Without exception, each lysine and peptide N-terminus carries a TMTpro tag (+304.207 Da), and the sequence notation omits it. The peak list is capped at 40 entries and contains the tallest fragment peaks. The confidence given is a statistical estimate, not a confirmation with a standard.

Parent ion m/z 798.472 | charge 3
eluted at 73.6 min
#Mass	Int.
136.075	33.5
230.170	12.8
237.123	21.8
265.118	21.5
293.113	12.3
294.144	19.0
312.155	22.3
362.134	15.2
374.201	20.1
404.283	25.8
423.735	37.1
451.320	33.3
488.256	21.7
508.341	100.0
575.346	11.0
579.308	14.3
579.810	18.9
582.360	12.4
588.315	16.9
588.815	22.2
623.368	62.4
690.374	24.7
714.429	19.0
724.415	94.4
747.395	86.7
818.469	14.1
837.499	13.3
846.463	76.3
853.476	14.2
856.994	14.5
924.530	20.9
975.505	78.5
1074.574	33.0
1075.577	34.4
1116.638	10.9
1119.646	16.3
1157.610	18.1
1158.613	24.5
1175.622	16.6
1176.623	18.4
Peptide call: GKFTVTGQLGDVMK - good
PTMs: only the fixed ones; Molecular formula: C89[13C]21H184N20[15N]6O29S; Monoisotopic mass: 2392.3970 Da; From protein: Lon protease (lon, Q6MH16); Species: Bdellovibrio bacteriovorus; Order not fixed by the main ion series: G1-Q8, G10-D11
Ion assignments: y1 (451.320), b8 2+ (714.429), b11 2+ (856.994), y5 (853.476), y2 (582.360)
Probable co-eluting peptide: VGNDGVEVTYESLTDGK (3+), giving y2 (508.341), b3 (575.346), y3 (623.368), b4 (690.374), y4 (724.415), b5 (747.395), y5 (837.499), b6 (846.463), y6 (924.530), b7 (975.505), b8 (1074.574), b9 (1175.622)

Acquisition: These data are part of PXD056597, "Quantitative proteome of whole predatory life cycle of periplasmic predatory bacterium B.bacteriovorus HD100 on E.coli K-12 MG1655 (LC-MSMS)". Taxonomy: Bdellovibrio bacteriovorus HD100. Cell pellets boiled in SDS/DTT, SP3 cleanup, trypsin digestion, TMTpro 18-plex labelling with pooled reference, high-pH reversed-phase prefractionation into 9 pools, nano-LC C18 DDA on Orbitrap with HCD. Sample conditions: strain: HD100 and K-12 MG1655; material: cell pellet; genotype: wild type; medium: Ca/HEPES buffer. Digestion of the proteins employed trypsin. These spectra were measured on Orbitrap Fusion Lumos.